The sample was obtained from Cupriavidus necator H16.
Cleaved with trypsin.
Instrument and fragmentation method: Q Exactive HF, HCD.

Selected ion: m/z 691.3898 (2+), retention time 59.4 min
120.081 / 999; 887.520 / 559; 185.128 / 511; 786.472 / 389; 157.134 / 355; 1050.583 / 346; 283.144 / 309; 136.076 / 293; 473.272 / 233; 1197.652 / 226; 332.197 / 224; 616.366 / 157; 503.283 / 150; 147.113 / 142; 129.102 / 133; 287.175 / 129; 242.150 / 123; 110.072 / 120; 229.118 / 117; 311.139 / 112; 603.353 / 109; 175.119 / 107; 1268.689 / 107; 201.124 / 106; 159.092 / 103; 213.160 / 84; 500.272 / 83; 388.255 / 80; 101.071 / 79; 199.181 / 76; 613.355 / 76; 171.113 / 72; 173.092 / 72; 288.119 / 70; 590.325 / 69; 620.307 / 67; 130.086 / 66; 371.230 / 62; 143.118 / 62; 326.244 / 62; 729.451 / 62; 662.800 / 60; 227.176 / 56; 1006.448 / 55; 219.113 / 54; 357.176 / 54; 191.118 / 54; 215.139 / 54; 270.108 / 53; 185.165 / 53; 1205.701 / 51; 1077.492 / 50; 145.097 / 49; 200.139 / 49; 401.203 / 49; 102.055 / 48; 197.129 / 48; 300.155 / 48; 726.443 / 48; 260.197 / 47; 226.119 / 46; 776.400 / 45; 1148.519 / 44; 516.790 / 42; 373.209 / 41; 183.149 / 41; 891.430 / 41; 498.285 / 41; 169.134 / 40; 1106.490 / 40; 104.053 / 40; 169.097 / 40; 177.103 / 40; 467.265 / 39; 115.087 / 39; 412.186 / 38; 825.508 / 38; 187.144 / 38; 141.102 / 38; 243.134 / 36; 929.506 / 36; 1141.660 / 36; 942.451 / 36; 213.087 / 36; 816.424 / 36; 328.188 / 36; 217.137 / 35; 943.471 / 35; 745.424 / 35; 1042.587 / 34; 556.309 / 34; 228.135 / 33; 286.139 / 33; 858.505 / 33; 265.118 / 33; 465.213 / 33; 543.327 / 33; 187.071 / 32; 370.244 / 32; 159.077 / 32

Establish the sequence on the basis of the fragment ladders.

The precursor ion at m/z 691.3898 carries charge 2+, so its neutral mass is 1380.765 Da.

y series, read from the C-terminus, beginning at water plus a proton (19.018):
y1 147.113: +128.095 = K
y2 260.197: +113.084 = L/I
y3 388.255: +128.058 = Q
y4 503.283: +115.028 = D
y5 616.366: +113.083 = L/I
y6 729.451: +113.085 = L/I
y7 786.472: +57.021 = G
y8 887.520: +101.048 = T
y9 1050.583: +163.063 = Y
y10 1197.652: +147.069 = F
y11 1268.689: +71.037 = A
Whole peptide (MH+) minus the last y ion: 113.08 = L/I

b ions in order from the N-terminus, measured from a proton (1.007):
b2 185.128: +184.121 = maybe A + L/I; order not shown
b3 332.197: +147.069 = F

Answer: the peptide is IAFYTGLLDQLK, with calculated mass 1380.765 Da. Caveat: nothing in these steps tells L from I.

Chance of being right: 99%
Annotation: {"immonium Q": 101.07, "immonium F": 120.08, "y1-H2O": 129.10, "y1-NH3": 130.09, "immonium Y": 136.08, "internal-GL-CO": 143.12, "y1": 147.11, "a2": 157.13, "internal-TG": 159.08, "internal-GL": 171.11, "b2": 185.13, "internal-AF-CO": 191.12, "internal-LL-CO": 199.18, "internal-LD-CO": 201.12, "internal-AF": 219.11, "internal-LL": 227.18, "internal-LD": 229.12, "internal-QL": 242.15, "y2": 260.20, "internal-YT": 265.12, "internal-FY-CO": 283.14, "internal-FY": 311.14, "b3": 332.20, "internal-LDQ": 357.18, "y3-H2O": 370.24, "y3-NH3": 371.23, "y3": 388.26, "internal-FYT": 412.19, "y4": 503.28, "y9-H2O^2": 516.79, "y10-H2O^2": 590.33, "y5": 616.37, "y6": 729.45, "y7": 786.47, "y8": 887.52, "y9": 1050.58, "y10": 1197.65, "y11": 1268.69}